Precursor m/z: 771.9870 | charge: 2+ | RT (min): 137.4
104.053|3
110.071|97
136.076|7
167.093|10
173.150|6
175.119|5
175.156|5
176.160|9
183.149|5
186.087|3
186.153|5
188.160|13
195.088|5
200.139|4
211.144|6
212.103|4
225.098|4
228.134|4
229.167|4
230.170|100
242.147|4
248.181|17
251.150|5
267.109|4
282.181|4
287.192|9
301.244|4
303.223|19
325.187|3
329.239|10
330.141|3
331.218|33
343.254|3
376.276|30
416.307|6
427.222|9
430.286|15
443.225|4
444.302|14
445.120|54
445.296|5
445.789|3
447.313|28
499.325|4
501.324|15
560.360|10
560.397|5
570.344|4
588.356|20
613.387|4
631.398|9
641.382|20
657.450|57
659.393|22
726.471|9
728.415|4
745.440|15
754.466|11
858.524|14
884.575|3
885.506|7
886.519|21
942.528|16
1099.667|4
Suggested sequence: [+229.1629]-TLGSANLPLAK[+229.1629] (confident, 99%)
Formula: C64[13C]8H125N15[15N]2O19
Monoisotopic mass: 1541.9547 Da
Precursor error: +3.1 ppm
Backbone bonds with an ion: 9 of 10
Peaks accounted for: 230.170 [tag ion], 282.181 [int(PLA)], 303.223 [a1], 325.187 [int(NLP)], 330.141 [int(GSAN)], 331.218 [b1], 376.276 [y1], 416.307 [a2], 430.286 [y2-NH3], 444.302 [b2], 447.313 [y2], 501.324 [b3], 560.360 [a4], 560.397 [y3], 570.344 [b4-H2O], 588.356 [b4], 631.398 [a5], 641.382 [b5-H2O], 657.450 [y4], 659.393 [b5], 858.524 [a7], 884.575 [y6], 886.519 [b7], 1099.667 [y9]

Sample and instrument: The sample under study is from Homo sapiens. Cleaved with trypsin. These are HCD spectra acquired on LTQ Orbitrap Velos.